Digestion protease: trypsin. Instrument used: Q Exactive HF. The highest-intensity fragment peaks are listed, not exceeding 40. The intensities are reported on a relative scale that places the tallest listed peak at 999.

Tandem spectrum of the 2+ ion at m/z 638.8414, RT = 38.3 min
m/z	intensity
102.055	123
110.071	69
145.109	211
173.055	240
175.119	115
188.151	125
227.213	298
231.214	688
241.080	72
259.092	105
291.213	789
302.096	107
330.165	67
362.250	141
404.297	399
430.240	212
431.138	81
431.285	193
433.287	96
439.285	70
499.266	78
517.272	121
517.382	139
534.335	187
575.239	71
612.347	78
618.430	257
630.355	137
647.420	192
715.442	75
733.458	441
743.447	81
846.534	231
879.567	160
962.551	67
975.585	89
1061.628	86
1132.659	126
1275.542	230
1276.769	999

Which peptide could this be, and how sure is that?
{"GDEELDTLIK(+144.10)": "high, 99%"}

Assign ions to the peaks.
291.213,y1
733.458,y5
404.297,y2
618.430,y4
173.055,b2
846.534,y6
145.109,whole tag
517.382,y3
102.055,immonium E
302.096,b3
975.585,y7
431.138,b4
715.442,y5-18
330.165,LDT internal

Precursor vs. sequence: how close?
The m/z calculates to 638.8413, so the error is +0.2 ppm.

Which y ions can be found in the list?
y1, y2, y3, y4, y5, y6 and y7.

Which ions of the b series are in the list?
b2, b3 and b4.

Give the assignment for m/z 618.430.
Assignment for m/z 618.430: y4, i.e. the last 4 residues (TLIK), charge 1+.